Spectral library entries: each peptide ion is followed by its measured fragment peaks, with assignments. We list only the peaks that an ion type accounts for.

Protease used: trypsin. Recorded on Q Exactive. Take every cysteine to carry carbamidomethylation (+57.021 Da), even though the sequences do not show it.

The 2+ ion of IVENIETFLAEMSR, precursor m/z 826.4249
pic 102.056 / 7 immonium E
pic 120.082 / 23 immonium F
pic 175.119 / 26 y1
pic 185.165 / 88 a2
pic 200.139 / 9 int(NI-CO)
pic 201.087 / 4 int(AE)
pic 201.123 / 7 int(VE-CO)
pic 213.160 / 52 b2
pic 215.140 / 4 int(IE-CO)
pic 226.082 / 14 int(EN-H2O)
pic 228.134 / 5 int(NI)
pic 229.118 / 12 int(VE)
pic 243.135 / 3 int(IE)
pic 244.092 / 25 int(EN)
pic 245.125 / 6 y2-NH3
pic 261.161 / 3 int(FL)
pic 339.166 / 3 int(ENI-H2O)
pic 343.161 / 16 int(VEN)
pic 357.178 / 8 int(ENI)
pic 393.192 / 19 y3
pic 456.245 / 15 b4
pic 522.236 / 8 y4
pic 593.272 / 20 y5
pic 706.354 / 21 y6
pic 853.422 / 24 y7
pic 954.472 / 53 y8
pic 1065.495 / 9 y9-H2O
pic 1083.519 / 100 y9
pic 1196.593 / 20 y10
pic 1310.630 / 25 y11
pic 1422.641 / 7 y12-NH3
ID confidence: almost certain

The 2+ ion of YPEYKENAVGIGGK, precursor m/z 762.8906
pic 102.056 / 7 immonium E
pic 129.103 / 93 y1-H2O
pic 130.087 / 25 y1-NH3
pic 136.076 / 79 immonium Y
pic 147.113 / 43 y1
pic 186.124 / 6 y2-H2O
pic 199.108 / 29 int(PE-CO)
pic 204.135 / 36 y2
pic 227.103 / 68 int(PE)
pic 228.135 / 31 int(AVG)
pic 233.129 / 50 a2
pic 243.145 / 6 y3-H2O
pic 261.124 / 39 b2
pic 261.157 / 100 y3
pic 292.166 / 22 int(YK)
pic 341.219 / 12 int(AVGI)
pic 372.155 / 7 b3-H2O
pic 374.241 / 13 y4
pic 390.166 / 49 b3
pic 431.260 / 62 y5
pic 486.780 / 8 y10²⁺
pic 525.237 / 13 a4
pic 530.333 / 14 y6
pic 553.231 / 8 b4
pic 681.357 / 14 y13²⁺
pic 715.408 / 17 y8
pic 844.447 / 40 y9
pic 972.545 / 28 y10
pic 1135.607 / 30 y11
pic 1264.627 / 16 b11
ID confidence: almost certain

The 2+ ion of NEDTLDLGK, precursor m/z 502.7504
pic 102.056 / 55 immonium E
pic 129.103 / 91 y1-H2O
pic 130.087 / 44 y1-NH3
pic 147.113 / 49 y1
pic 186.124 / 19 y2-H2O
pic 187.108 / 5 y2-NH3
pic 204.135 / 100 y2
pic 216.098 / 52 a2
pic 226.083 / 23 b2-H2O
pic 227.066 / 14 b2-NH3
pic 244.092 / 13 b2
pic 312.156 / 14 int(DTL-H2O)
pic 317.219 / 77 y3
pic 330.166 / 25 int(DTL)
pic 432.248 / 44 y4
pic 445.194 / 22 int(DTLD)
pic 545.330 / 15 y5
pic 646.385 / 29 y6
pic 761.402 / 19 y7
ID confidence: almost certain

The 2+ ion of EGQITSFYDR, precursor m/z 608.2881
pic 102.056 / 5 a1
pic 112.088 / 4 immonium R-NH3
pic 120.081 / 15 immonium F
pic 136.076 / 18 immonium Y
pic 169.062 / 26 b2-H2O
pic 171.077 / 3 int(TS-H2O)
pic 175.119 / 55 y1
pic 186.088 / 39 int(GQ)
pic 187.072 / 3 b2
pic 189.087 / 2 int(TS)
pic 197.129 / 19 int(IT-H2O)
pic 207.113 / 8 int(SF-CO)
pic 215.140 / 4 int(IT)
pic 235.109 / 5 int(SF)
pic 273.120 / 11 y2-NH3
pic 279.099 / 4 int(YD)
pic 287.136 / 3 a3
pic 290.147 / 6 y2
pic 297.120 / 64 b3-H2O
pic 315.131 / 21 b3
pic 318.147 / 7 int(TSF-H2O)
pic 336.157 / 3 int(TSF)
pic 436.184 / 13 y3-NH3
pic 453.211 / 12 y3
pic 583.251 / 3 y4-NH3
pic 600.279 / 14 y4
pic 687.311 / 52 y5
pic 770.349 / 5 y6-H2O
pic 771.338 / 5 y6-NH3
pic 788.360 / 100 y6
pic 884.422 / 2 y7-NH3
pic 901.446 / 39 y7
ID confidence: almost certain